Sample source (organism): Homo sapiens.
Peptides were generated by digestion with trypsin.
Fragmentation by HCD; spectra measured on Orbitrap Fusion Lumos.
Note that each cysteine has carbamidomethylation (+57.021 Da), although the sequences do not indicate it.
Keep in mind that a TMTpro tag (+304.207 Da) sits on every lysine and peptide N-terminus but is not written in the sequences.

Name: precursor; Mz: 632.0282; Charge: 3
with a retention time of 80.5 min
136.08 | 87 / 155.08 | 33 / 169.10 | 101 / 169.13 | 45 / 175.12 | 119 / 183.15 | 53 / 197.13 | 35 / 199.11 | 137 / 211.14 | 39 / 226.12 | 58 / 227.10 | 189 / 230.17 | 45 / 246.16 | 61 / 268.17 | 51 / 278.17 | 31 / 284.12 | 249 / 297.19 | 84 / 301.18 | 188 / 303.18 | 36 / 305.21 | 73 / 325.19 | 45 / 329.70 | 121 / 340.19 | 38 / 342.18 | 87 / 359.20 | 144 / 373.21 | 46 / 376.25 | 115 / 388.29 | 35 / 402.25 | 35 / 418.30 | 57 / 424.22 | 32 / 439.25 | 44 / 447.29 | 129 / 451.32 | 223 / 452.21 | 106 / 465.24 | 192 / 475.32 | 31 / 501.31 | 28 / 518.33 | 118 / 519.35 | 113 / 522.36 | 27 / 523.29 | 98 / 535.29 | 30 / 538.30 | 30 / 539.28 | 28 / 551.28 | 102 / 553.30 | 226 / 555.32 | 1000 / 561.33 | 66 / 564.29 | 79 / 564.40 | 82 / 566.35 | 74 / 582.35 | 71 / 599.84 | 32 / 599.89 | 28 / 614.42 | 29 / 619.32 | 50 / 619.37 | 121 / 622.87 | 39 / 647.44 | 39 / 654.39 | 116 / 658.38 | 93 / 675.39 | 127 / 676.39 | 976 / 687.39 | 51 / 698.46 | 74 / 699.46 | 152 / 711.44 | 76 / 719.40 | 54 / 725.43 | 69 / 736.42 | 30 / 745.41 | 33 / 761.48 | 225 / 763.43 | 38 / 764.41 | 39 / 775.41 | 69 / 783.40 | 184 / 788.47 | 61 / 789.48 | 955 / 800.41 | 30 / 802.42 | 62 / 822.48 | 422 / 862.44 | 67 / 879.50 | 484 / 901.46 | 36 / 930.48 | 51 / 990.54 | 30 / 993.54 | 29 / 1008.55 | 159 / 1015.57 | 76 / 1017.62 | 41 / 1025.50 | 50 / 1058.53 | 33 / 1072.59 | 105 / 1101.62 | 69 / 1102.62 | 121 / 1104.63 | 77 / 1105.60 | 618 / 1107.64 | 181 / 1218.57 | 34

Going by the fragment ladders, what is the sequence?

The precursor at m/z 632.0282, charge 3+, has a neutral mass of 1893.063 Da.

In the y series, reading runs from the C-terminus and begins at water plus a proton (19.018):
y1 175.12: +156.10 = R
y3 359.20: +184.08 = tentatively P + S, order unknown
y5 555.32: +196.12 = tentatively P + V, order unknown
y6 654.39: +99.07 = V
y7 725.43: +71.04 = A
y8 822.48: +97.05 = P
y9 879.50: +57.02 = G
y10 1008.55: +129.05 = E
y11 1105.60: +97.05 = P
Difference between MH+ and the last y ion: 788.47 = residues not identified by this step

b ladder (N-terminus first), start = proton (1.007):
b1 376.25: +375.24 = A with the terminal +304.21
b2 447.29: +71.04 = A
b3 518.33: +71.04 = A
b4 619.37: +101.04 = T
b5 676.39: +57.02 = G
b6 789.48: +113.09 = L/I
b8 1015.57: +226.09 = tentatively E + P, order unknown
b9 1072.59: +57.02 = G

Sequence with mass gaps: AAATGLPEGPAV[gap 196.12][gap 184.08]R. Each L may be isoleucine.

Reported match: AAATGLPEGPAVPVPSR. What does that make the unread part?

PV accounts for the 196.12 gap (calc. 196.121).
PS accounts for the 184.08 gap (calc. 184.085).
Calculated mass 1893.064 Da; observed 1893.063 Da.

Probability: 0.99
Identified fragments:
ion	m/z
int. GP	155.08
int. PA	169.10
int. VP-CO	169.13
y1	175.12
int. LP-CO	183.15
int. VP	197.13
int. PE-CO	199.11
int. LP	211.14
int. GPA	226.12
int. PE	227.10
int. GLP	268.17
y5(2+)	278.17
int. PEG	284.12
tag ion	305.21
int. GPAV	325.19
int. LPE	340.19
y3-NH3	342.18
y3	359.20
b1	376.25
b2	447.29
int. PEGPA	452.21
b3	518.33
y5-NH3	538.30
int. PEGPAV	551.28
y11(2+)	553.30
y5	555.32
b4	619.37
y6	654.39
b5-H2O	658.38
b5	676.39
y7	725.43
a6	761.48
b6	789.48
y8	822.48
y9	879.50
y10-H2O	990.54
y10	1008.55
b8	1015.57
b9	1072.59
y11	1105.60